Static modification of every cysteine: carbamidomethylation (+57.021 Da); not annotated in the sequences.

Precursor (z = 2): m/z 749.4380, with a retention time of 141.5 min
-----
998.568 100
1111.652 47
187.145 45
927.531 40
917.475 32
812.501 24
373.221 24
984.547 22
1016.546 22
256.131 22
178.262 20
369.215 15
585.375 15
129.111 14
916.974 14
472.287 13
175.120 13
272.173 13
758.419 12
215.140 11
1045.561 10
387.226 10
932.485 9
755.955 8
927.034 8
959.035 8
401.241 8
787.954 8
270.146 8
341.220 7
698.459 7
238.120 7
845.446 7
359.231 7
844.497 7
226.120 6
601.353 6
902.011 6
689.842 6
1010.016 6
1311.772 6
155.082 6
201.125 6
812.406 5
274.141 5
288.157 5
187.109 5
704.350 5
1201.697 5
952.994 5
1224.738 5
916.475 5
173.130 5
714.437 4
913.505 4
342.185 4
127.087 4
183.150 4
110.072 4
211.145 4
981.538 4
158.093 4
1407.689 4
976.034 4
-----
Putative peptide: VSSLIADNLIVTPR
ID confidence: confident
PTMs: none; Elemental formula: C66H116N18O21; Calculated mass: 1496.8562 Da; Precursor error: +3.5 ppm; Backbone bonds with an ion: 12 of 13; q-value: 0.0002; Species: Rhizobium etli; Measured neutral mass: 1496.861 Da; Residues the ladder does not order: V1-S2
Peak identities:
-----
998.568 100 (y9)
1111.652 47 (y10)
187.145 45 (?)
927.531 40 (y8)
917.475 32 (?)
812.501 24 (y7)
373.221 24 (y3)
984.547 22 (?)
1016.546 22 (?)
256.131 22 (b3-H2O)
178.262 20 (?)
369.215 15 (b4-H2O)
585.375 15 (y5)
129.111 14 (?)
916.974 14 (?)
472.287 13 (y4)
175.120 13 (y1)
272.173 13 (y2)
758.419 12 (?)
215.140 11 (?)
1045.561 10 (?)
387.226 10 (b4)
932.485 9 (?)
755.955 8 (?)
927.034 8 (?)
959.035 8 (?)
401.241 8 (internal-SSLI)
787.954 8 (?)
270.146 8 (internal-SSL-H2O)
341.220 7 (internal-NLI)
698.459 7 (y6)
238.120 7 (?)
845.446 7 (?)
359.231 7 (a4)
844.497 7 (?)
226.120 6 (?)
601.353 6 (?)
902.011 6 (?)
689.842 6 (?)
1010.016 6 (?)
1311.772 6 (y12)
155.082 6 (?)
201.125 6 (internal-SL)
812.406 5 (?)
274.141 5 (b3)
288.157 5 (internal-SSL)
187.109 5 (b2)
704.350 5 (?)
1201.697 5 (?)
952.994 5 (?)
1224.738 5 (y11)
916.475 5 (?)
173.130 5 (internal-SL-CO)
714.437 4 (?)
913.505 4 (b9)
342.185 4 (?)
127.087 4 (?)
183.150 4 (?)
110.072 4 (?)
211.145 4 (?)
981.538 4 (y9-NH3)
158.093 4 (y1-NH3)
1407.689 4 (?)
976.034 4 (?)
-----

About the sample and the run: Derived from Rhizobium etli CFN 42. Cleaved with trypsin. The peptide ions were fragmented by HCD; the mass spectrometer was LTQ.